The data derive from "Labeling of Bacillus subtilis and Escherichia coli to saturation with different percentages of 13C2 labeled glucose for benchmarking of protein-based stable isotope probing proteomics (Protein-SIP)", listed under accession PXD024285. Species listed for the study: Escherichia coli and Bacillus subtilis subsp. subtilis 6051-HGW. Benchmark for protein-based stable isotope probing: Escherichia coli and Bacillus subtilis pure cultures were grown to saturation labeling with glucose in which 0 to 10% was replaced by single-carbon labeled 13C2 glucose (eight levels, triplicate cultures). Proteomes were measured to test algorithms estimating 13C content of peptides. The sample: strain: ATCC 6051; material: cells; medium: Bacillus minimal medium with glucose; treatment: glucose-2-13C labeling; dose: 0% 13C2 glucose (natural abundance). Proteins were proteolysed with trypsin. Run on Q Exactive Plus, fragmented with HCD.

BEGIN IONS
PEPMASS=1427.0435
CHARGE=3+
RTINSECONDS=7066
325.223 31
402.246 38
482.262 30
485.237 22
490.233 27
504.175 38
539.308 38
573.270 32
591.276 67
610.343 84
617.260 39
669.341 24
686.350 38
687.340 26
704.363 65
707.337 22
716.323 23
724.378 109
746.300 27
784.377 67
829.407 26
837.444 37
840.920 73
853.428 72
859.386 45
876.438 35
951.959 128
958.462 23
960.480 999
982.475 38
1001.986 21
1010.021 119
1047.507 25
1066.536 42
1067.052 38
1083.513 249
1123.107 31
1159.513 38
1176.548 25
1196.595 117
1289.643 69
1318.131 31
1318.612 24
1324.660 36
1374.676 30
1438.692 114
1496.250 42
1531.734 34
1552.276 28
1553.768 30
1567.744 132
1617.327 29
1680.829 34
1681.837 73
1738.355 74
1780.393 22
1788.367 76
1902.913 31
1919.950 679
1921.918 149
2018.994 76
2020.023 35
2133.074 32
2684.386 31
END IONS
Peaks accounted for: [(402.246, "y3 +NIR"), (539.308, "y4 +H"), (610.343, "y5 +A"), (724.378, "y6 +N"), (853.428, "y7 +E"), (982.475, "y8 +E"), (1083.513, "y9 +T"), (1196.595, "y10 +I"), (1324.660, "y11 +Q"), (1438.692, "y12 +N"), (1567.744, "y13 +E"), (784.377, "y13++"), (1680.829, "y14 +I"), (840.920, "y14++"), (876.438, "y15++ +A"), (1919.950, "y17 +PA"), (960.480, "y17++"), (2018.994, "y18 +V"), (1010.021, "y18++"), (1123.107, "y20++ +IL"), (1318.131, "y23++ +DC(cam)D"), (1374.676, "y24++ +L"), (1552.276, "y27++ +LLE"), (1788.367, "y31++"), (490.233, "b4"), (591.276, "b5 +T"), (704.363, "b6 +I"), (1047.507, "b9 +TNQ"), (1176.548, "b10 +E"), (1289.643, "b11 +L"), (1531.734, "b13 +LE"), (951.959, "y17-NH3++"), (573.270, "b5-H2O"), (686.350, "b6-H2O"), (687.340, "b6-NH3"), (1159.513, "b10-NH3"), (1902.913, "b16-NH3"), (482.262, "int. PAAIE"), (485.237, "int. NQEL"), (504.175, "int. LDC(cam)D")]
Match: LFNDTITNQELLELDC(cam)DILVPAAIENQITEENAHNIR - 99%
Calculated mass: 4278.1114 Da | Error: -0.6 ppm | Intensity explained: 81% | Backbone bonds with an ion: 24 of 36 | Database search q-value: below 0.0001 | Protein's organism: Bacillus subtilis | Neutral mass: 4278.109 Da